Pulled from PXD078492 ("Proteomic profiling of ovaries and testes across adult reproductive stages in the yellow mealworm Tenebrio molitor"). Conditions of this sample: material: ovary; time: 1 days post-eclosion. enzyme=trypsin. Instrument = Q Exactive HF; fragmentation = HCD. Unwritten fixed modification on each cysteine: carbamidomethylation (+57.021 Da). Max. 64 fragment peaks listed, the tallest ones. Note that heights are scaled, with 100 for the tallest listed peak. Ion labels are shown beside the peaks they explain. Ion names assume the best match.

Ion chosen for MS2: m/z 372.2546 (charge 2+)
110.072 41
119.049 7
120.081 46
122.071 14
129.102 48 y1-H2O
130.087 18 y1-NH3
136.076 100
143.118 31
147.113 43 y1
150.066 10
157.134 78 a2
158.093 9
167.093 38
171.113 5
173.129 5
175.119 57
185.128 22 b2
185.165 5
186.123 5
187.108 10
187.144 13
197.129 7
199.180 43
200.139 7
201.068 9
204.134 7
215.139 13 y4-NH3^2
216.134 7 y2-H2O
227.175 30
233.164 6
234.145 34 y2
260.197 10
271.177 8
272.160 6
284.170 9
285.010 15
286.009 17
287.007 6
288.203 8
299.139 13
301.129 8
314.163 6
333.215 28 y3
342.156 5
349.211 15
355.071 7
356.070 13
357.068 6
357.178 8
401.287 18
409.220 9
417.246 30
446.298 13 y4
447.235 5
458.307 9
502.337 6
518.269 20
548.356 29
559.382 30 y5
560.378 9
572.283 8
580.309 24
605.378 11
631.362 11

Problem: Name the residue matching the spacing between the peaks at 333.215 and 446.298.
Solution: For a gap of 113.083, the match is leucine or isoleucine (L/I), with residue mass 113.084.

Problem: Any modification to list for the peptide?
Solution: No reportable modification.

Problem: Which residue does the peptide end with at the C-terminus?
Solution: That is lysine (K).

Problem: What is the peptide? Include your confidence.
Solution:
- AILIVSK | 0.99

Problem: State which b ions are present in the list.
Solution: b2.